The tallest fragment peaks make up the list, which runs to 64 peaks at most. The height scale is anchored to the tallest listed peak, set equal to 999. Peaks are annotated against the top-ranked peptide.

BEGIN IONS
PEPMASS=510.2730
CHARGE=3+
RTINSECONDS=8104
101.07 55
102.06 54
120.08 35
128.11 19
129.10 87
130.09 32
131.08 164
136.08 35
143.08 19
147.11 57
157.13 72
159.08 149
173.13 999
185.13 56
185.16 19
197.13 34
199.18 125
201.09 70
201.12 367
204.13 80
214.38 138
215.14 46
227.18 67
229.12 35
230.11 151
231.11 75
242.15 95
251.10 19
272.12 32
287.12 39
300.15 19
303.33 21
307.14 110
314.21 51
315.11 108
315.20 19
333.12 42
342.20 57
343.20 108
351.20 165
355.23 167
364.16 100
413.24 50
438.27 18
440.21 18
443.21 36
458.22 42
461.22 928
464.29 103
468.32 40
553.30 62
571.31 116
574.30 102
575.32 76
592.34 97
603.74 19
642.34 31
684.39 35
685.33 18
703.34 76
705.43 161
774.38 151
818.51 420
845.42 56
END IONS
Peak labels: y1 at 147.11, y2 at 307.14, y3 at 364.16, y4 at 461.22, y4++ at 231.11, y5 at 574.30, y6 at 703.34, y7 at 774.38, y8 at 845.42, b2 at 159.08, b3 at 230.11, b4 at 343.20, b6 at 571.31, b7 at 684.39, y1-H2O at 129.10, y1-NH3 at 130.09, y4-H2O at 443.21, y6-H2O at 685.33, b5-H2O at 438.27, b6-H2O at 553.30, a2 at 131.08, a4 at 315.20, internal AAE at 272.12, internal DLA at 300.15, internal PGC(+57.02) at 315.11, internal ILD at 342.20, internal AILD at 413.24, imm. E at 102.06
Peptide candidates:
#1 SAAILDLAAEIPGC(+57.02)K (very high)
Modifications: carbamidomethylation on C14 | Molecular formula: C66H113N17O22S | Calculated mass: 1527.7967 Da | Precursor error: +0.3 ppm | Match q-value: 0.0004 | Observed mass: 1527.797 Da | Order not shown by the fragments: S1-A2, L5-D6

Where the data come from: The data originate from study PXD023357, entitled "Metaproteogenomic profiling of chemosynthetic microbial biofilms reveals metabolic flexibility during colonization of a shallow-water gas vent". Sample details: organism: microbial mat metagenome (Epsilon- and Gammaproteobacteria); material: filamentous microbial biofilm; setting: shallow-water marine gas vent, about 3 m depth; extract: total protein, Laemmli buffer and urea, in-gel trypsin digest; method: label-free nanoLC-MS/MS, C18, Q Exactive HF, data-dependent acquisition. Proteins were cut into peptides with trypsin.